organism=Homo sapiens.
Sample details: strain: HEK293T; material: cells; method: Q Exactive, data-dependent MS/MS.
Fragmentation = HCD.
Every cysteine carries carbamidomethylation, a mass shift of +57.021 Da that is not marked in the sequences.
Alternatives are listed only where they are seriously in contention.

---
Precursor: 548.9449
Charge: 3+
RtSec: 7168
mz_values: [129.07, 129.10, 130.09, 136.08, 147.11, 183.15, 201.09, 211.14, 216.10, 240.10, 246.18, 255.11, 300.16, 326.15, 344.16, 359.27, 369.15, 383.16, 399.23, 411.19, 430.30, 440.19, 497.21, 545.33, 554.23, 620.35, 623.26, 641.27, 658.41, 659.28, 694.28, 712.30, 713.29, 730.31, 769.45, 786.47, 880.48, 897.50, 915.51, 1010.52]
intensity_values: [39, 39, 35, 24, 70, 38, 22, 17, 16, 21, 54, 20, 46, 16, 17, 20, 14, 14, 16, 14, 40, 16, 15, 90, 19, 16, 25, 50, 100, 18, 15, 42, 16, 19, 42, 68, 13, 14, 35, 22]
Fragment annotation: 147.11 = y1, 246.18 = y2, 359.27 = y3, 430.30 = y4, 545.33 = y5, 658.41 = y6, 786.47 = y7, 915.51 = y8, 129.07 = b2, 216.10 = b3, 344.16 = b5, 659.28 = b10, 730.31 = b11, 129.10 = y1-H2O, 130.09 = y1-NH3, 769.45 = y7-NH3, 897.50 = y8-H2O, 255.11 = b4-H2O, 326.15 = b5-H2O, 383.16 = b6-H2O, 440.19 = b7-H2O, 497.21 = b8-H2O, 554.23 = b9-H2O, 641.27 = b10-H2O, 712.30 = b11-H2O, 201.09 = internal AE, 300.16 = internal LDA, 399.23 = internal DALV
Top hit: AGSGAGGGGSAEQLDALVK
Confidence: 0.99
Other candidates: none
Modified residues: none
Chemical formula: C67H113N21O27
From protein: Glutaredoxin-related protein 5, mitochondrial (GLRX5, Q86SX6)
Protein positions: 32-50
Protein's organism: Homo sapiens
Observed mass: 1643.813 Da
Order not shown by the fragments: A1-G2, G4-A5, G6-S10